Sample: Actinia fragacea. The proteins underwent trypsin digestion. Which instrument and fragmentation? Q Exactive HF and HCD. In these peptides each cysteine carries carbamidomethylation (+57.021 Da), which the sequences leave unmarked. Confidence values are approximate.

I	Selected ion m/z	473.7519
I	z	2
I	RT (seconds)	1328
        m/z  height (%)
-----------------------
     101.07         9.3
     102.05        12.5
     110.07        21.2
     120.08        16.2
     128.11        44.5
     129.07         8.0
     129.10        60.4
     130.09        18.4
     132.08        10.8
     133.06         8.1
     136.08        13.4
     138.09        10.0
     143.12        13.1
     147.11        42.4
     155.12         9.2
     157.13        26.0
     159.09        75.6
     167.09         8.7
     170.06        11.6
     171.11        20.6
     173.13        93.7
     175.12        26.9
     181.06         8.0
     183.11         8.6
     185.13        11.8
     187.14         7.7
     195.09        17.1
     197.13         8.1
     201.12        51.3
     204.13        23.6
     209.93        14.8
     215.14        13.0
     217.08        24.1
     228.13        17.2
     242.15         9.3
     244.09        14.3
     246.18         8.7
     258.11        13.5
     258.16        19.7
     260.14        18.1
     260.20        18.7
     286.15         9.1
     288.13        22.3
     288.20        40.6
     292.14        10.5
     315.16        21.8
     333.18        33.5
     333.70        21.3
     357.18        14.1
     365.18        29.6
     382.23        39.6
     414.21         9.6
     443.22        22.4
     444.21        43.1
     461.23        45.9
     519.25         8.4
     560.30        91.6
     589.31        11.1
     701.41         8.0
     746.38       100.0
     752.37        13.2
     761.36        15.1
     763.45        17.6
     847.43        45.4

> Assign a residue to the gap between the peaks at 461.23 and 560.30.
The interval measures 99.07 and matches valine (V), residue mass 99.07.

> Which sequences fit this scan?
{"VTWVQEGK": "secure"}

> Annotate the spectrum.
147.11 y1 | 204.13 y2 | 333.18 y3 | 461.23 y4 | 560.30 y5 | 746.38 y6 | 847.43 y7 | 201.12 b2 | 129.10 y1-H2O | 130.09 y1-NH3 | 315.16 y3-H2O | 443.22 y4-H2O | 444.21 y4-NH3 | 365.18 y6-NH3++ | 183.11 b2-H2O | 173.13 a2 | 228.13 internal VQ | 258.11 internal QE | 258.16 internal WV-CO | 260.14 internal TW-CO | 286.15 internal WV | 288.13 internal TW | 357.18 internal VQE | 414.21 internal WVQ | 101.07 imm. Q | 102.05 imm. E | 159.09 imm. W

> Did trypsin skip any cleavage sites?
Zero.

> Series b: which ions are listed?
b2.

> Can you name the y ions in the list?
y1, y2, y3, y4, y5, y6 and y7.